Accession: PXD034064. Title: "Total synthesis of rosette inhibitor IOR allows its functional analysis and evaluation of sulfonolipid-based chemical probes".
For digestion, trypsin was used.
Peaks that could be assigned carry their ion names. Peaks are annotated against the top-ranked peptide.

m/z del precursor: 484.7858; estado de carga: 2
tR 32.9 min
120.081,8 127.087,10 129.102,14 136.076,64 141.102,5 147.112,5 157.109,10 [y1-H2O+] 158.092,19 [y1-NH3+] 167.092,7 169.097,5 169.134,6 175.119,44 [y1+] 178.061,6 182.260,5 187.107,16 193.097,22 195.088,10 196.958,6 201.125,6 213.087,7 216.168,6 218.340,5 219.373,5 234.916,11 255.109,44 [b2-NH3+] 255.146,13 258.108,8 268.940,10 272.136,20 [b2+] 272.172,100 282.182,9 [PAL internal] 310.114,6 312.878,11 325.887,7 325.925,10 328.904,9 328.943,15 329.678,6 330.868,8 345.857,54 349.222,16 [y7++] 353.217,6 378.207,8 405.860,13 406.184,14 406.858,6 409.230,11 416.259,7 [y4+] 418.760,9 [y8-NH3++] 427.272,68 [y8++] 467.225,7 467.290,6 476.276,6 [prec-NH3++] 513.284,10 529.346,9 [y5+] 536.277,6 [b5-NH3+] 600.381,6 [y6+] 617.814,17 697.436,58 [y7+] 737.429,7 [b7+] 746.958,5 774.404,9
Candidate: DRPALLAGR (confidence 0.99)
Modified residues: none; Chemical formula: C41H73N15O12; Theoretical neutral mass: 967.5563 Da; Precursor mass error: +0.8 ppm; Explained intensity: 36%; Species: Salpingoeca rosetta; Measured neutral mass: 967.557 Da